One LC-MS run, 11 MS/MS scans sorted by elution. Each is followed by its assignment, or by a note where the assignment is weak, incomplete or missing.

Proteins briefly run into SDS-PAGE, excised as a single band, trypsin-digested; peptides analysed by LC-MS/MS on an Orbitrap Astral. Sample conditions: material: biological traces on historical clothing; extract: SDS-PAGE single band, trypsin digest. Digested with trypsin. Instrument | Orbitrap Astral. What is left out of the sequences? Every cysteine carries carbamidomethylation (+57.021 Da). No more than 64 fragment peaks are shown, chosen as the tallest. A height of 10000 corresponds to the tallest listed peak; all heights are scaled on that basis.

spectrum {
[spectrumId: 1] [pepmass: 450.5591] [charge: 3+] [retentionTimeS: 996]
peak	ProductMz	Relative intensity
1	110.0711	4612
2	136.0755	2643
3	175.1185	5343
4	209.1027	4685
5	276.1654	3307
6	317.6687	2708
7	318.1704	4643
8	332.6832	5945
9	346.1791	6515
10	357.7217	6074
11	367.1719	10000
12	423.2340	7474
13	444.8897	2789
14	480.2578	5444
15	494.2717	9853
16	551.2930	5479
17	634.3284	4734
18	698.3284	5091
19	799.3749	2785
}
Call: HASAIATGM[+15.9949]AFTR
ID confidence: almost certain
Theoretical neutral mass: 1348.6558 Da
Intensity explained: 78%
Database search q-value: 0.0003
Fragment matches: 175.1185 = y1 | 276.1654 = y2 | 423.2340 = y3 | 494.2717 = y4 | 698.3284 = y6 | 799.3749 = y7 | 209.1027 = b2 | 367.1719 = b4 | 480.2578 = b5 | 551.2930 = b6 | 634.3284 = b7-H2O | 317.6687 = b7-H2O^2 | 346.1791 = b8-H2O^2 | 110.0711 = H immonium

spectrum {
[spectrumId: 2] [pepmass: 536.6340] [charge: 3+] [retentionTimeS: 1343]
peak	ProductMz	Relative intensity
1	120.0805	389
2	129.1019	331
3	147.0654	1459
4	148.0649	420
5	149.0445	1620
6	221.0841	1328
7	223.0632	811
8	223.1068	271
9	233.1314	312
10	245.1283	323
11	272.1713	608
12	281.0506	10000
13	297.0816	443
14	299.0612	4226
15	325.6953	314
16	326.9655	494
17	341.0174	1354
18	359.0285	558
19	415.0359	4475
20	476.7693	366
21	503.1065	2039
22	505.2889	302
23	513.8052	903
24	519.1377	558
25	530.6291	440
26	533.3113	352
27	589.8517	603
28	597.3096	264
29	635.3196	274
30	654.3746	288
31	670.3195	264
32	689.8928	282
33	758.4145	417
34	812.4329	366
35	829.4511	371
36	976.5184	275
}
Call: QTAELLNARPLEPR
ID confidence: highly likely
Theoretical neutral mass: 1606.8791 Da
Intensity explained: 8%
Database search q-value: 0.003
Fragment matches: 272.1713 = y2 | 476.7693 = y8^2 | 533.3113 = y9^2 | 589.8517 = y10^2 | 654.3746 = y11^2 | 689.8928 = y12^2 | 530.6291 = parent-H2O^3

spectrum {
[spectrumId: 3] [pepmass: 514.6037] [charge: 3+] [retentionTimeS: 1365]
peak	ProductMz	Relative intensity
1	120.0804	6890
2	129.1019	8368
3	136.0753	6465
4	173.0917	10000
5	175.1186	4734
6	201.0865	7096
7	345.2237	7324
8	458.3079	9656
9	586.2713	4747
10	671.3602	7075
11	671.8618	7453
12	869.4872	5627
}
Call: AETGDKAYTFIAVR
ID confidence: highly likely
Theoretical neutral mass: 1540.7886 Da
Intensity explained: 85%
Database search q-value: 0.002
Fragment matches: 175.1186 = y1 | 345.2237 = y3 | 458.3079 = y4 | 869.4872 = y7 | 671.3602 = y12^2 | 201.0865 = b2 | 173.0917 = a2 | 120.0804 = F immonium | 136.0753 = Y immonium | 671.8618 = y12^2 13C

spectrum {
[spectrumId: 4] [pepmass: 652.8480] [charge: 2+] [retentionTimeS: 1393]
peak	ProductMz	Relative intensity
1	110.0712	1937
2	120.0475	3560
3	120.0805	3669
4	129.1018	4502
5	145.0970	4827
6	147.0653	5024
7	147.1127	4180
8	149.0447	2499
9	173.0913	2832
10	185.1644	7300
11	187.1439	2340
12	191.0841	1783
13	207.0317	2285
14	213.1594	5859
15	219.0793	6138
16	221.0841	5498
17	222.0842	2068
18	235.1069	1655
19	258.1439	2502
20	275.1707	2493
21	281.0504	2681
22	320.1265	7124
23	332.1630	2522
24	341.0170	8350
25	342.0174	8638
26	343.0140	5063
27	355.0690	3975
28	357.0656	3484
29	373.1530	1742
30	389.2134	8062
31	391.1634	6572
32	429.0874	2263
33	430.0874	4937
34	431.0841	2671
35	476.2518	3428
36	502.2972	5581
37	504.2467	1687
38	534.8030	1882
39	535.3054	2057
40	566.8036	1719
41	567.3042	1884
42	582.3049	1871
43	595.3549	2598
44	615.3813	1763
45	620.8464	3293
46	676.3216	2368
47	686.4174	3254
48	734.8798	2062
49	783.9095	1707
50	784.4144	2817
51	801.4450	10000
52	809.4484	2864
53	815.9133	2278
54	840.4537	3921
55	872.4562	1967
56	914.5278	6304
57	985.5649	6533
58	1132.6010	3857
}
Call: TAM[+15.9949]AIDAIINQK
ID confidence: almost certain
Theoretical neutral mass: 1303.6806 Da
Intensity explained: 47%
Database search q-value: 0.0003
Fragment matches: 147.1127 = y1 | 275.1707 = y2 | 389.2134 = y3 | 502.2972 = y4 | 615.3813 = y5 | 686.4174 = y6 | 801.4450 = y7 | 914.5278 = y8 | 985.5649 = y9 | 1132.6010 = y10 | 566.8036 = y10^2 | 173.0913 = b2 | 320.1265 = b3 | 391.1634 = b4 | 504.2467 = b5 | 129.1018 = y1-H2O | 258.1439 = y2-NH3 | 784.4144 = y7-NH3 | 534.8030 = y10-CH4SO^2 | 373.1530 = b4-H2O | 145.0970 = a2 | 476.2518 = a5 | 620.8464 = parent-CH4SO^2 | 332.1630 = internal-M[+15.9949]AI | 535.3054 = y10-CH4SO^2 13C | 567.3042 = y10^2 13C

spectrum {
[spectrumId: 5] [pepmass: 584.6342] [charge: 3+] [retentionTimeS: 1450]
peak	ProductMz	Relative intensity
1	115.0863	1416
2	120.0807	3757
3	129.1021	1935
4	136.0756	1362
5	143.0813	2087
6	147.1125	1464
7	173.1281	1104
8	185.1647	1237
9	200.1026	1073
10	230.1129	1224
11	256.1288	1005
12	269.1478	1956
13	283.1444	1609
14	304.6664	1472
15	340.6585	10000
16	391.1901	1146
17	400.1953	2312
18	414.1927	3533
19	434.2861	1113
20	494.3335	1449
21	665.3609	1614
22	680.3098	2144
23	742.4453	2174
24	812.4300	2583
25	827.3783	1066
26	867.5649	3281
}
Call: VRGDHDFIFYNQLK
ID confidence: highly likely
Theoretical neutral mass: 1750.8791 Da
Intensity explained: 56%
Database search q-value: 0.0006
Fragment matches: 147.1125 = y1 | 665.3609 = y5 | 812.4300 = y6 | 283.1444 = b5^2 | 680.3098 = b6 | 340.6585 = b6^2 | 827.3783 = b7 | 414.1927 = b7^2 | 129.1021 = y1-H2O | 120.0807 = b2-NH3^2 | 136.0756 = Y immonium

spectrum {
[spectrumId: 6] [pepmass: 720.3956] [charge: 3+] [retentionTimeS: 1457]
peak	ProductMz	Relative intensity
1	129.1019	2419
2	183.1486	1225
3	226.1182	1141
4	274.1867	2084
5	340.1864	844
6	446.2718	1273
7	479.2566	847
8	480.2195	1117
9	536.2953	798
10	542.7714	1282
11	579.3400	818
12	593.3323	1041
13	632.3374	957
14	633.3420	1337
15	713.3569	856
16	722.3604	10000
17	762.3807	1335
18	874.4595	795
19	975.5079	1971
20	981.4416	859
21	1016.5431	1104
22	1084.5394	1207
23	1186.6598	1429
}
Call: KFEAGVVKDPITIEADATVR
ID confidence: more likely than not
Alternatives: KFEAGVVKDPITIDAEATVR - less likely
Fragment matches (top candidate): 274.1867 = y2 | 446.2718 = y4 | 874.4595 = y8 | 975.5079 = y9 | 593.3323 = y11^2 | 632.3374 = b6 | 536.2953 = b10^2 | 479.2566 = b9-NH3^2

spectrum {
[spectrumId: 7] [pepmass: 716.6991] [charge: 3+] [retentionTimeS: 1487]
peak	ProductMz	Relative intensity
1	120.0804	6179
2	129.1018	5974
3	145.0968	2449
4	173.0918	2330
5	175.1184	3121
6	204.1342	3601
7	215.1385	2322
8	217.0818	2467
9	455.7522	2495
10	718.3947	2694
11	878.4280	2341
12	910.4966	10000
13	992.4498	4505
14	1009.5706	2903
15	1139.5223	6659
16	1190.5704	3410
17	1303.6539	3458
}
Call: ATGIKPVQDVFDSNETLEGK
ID confidence: highly likely
Theoretical neutral mass: 2147.0746 Da
Intensity explained: 74%
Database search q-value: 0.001
Fragment matches: 204.1342 = y2 | 992.4498 = y9 | 1139.5223 = y10 | 173.0918 = b2 | 910.4966 = b9 | 455.7522 = b9^2 | 1009.5706 = b10 | 129.1018 = y1-H2O | 145.0968 = a2 | 215.1385 = internal-TL | 120.0804 = F immonium

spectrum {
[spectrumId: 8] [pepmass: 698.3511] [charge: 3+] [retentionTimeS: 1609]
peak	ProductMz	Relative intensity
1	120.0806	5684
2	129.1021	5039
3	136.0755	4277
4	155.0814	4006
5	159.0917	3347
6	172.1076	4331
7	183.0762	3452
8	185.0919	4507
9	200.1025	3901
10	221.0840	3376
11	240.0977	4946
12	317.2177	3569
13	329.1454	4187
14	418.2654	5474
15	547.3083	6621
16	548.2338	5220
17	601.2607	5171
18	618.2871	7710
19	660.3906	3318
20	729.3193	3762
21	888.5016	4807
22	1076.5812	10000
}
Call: QAPSYAEQAASTDLLETGIK
ID confidence: highly likely
Theoretical neutral mass: 2092.0324 Da
Intensity explained: 80%
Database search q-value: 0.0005
Fragment matches: 317.2177 = y3 | 418.2654 = y4 | 547.3083 = y5 | 660.3906 = y6 | 888.5016 = y8 | 1076.5812 = y10 | 200.1025 = b2 | 618.2871 = b6 | 129.1021 = y1-H2O | 183.0762 = b2-NH3 | 601.2607 = b6-NH3 | 729.3193 = b7-H2O | 172.1076 = a2 | 185.0919 = internal-PS | 329.1454 = internal-AEQ | 548.2338 = internal-PSYAE | 136.0755 = Y immonium

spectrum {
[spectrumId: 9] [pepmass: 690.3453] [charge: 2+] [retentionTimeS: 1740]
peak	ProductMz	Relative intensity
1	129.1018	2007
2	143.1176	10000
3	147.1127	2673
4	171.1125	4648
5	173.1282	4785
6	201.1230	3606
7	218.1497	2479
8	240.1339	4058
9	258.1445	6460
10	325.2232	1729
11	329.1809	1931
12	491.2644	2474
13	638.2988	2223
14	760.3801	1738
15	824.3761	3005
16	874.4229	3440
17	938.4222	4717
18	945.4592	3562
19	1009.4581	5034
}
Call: GISLANWM[+15.9949]CLAK
ID confidence: almost certain
Theoretical neutral mass: 1378.6737 Da
Intensity explained: 88%
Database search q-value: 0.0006
Fragment matches: 147.1127 = y1 | 218.1497 = y2 | 491.2644 = y4 | 638.2988 = y5 | 824.3761 = y6 | 938.4222 = y7 | 1009.4581 = y8 | 171.1125 = b2 | 258.1445 = b3 | 129.1018 = y1-H2O | 201.1230 = y2-NH3 | 760.3801 = y6-CH4SO | 874.4229 = y7-CH4SO | 945.4592 = y8-CH4SO | 240.1339 = b3-H2O | 143.1176 = a2

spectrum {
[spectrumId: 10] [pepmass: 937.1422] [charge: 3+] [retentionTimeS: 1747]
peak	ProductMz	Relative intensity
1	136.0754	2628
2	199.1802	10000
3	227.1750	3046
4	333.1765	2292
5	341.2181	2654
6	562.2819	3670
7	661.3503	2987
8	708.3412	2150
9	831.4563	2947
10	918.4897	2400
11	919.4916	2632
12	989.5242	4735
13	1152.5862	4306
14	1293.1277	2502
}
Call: IINSATDEVKEIESQYASGLVTQGEK
ID confidence: highly likely
Theoretical neutral mass: 2808.4029 Da
Intensity explained: 90%
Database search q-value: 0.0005
Fragment matches: 333.1765 = y3 | 562.2819 = y5 | 661.3503 = y6 | 831.4563 = y8 | 918.4897 = y9 | 989.5242 = y10 | 1152.5862 = y11 | 227.1750 = b2 | 341.2181 = b3 | 199.1802 = a2 | 136.0754 = Y immonium | 919.4916 = y9 13C

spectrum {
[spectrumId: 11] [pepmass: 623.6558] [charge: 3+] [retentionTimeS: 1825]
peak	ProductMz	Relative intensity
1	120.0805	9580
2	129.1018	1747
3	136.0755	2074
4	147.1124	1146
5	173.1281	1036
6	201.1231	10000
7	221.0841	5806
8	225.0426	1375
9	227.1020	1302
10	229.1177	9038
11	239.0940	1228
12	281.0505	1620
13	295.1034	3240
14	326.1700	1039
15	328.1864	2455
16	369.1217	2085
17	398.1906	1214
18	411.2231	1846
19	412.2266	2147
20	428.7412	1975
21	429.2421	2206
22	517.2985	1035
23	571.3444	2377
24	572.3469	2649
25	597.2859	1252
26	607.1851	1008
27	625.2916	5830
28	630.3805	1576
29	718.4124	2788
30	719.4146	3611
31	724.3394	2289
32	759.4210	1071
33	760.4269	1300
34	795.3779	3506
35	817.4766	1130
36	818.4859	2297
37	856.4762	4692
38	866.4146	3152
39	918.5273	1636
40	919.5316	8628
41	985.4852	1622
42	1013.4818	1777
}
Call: RFDAYAAAFPELAGELK
ID confidence: almost certain
Theoretical neutral mass: 1867.9468 Da
Intensity explained: 35%
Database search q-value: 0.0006
Fragment matches: 147.1124 = y1 | 517.2985 = y5 | 630.3805 = y6 | 759.4210 = y7 | 856.4762 = y8 | 428.7412 = y8^2 | 724.3394 = b6 | 795.3779 = b7 | 398.1906 = b7^2 | 866.4146 = b8 | 1013.4818 = b9 | 129.1018 = y1-H2O | 985.4852 = a9 | 411.2231 = internal-PELA | 597.2859 = internal-PELAGE | 120.0805 = F immonium | 136.0755 = Y immonium
Probable co-eluting peptide: DLVTVFPEVVK (2+, m/z 623.36): 229.1177 = b2 | 328.1864 = b3 | 571.3444 = y5 | 718.4124 = y6 | 817.4766 = y7 | 918.5273 = y8